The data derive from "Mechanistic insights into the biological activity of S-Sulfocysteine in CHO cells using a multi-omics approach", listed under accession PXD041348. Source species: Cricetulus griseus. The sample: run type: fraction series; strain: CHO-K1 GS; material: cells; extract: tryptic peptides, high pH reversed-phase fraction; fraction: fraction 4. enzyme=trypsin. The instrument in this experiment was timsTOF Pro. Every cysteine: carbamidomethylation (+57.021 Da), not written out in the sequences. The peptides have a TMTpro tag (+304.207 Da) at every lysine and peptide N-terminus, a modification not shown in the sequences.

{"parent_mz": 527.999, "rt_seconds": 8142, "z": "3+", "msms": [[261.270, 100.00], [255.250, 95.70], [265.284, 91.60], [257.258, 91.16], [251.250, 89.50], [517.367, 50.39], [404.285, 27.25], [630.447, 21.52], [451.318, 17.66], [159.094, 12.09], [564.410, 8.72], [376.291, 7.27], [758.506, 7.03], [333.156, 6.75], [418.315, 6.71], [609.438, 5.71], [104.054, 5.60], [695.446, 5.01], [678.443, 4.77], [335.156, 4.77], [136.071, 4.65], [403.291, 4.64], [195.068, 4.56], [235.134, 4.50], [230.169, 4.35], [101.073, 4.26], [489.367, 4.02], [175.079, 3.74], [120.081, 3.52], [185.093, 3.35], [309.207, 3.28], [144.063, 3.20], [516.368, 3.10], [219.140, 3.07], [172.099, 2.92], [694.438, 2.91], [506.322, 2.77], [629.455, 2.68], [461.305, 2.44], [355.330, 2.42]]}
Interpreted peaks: 451.318 y1 +K | 564.410 y2 +L | 695.446 y3 +M | 404.285 b1 +V | 517.367 b2 +I | 630.447 b3 +I | 758.506 b4 +Q | 376.291 a1 | 489.367 a2 | 104.054 imm. M
Assignment: VIIQEMLK, 0.99
Modified residues: only the fixed ones; Elemental formula: C60[13C]14H130N12[15N]4O18S; Monoisotopic mass: 1580.9821 Da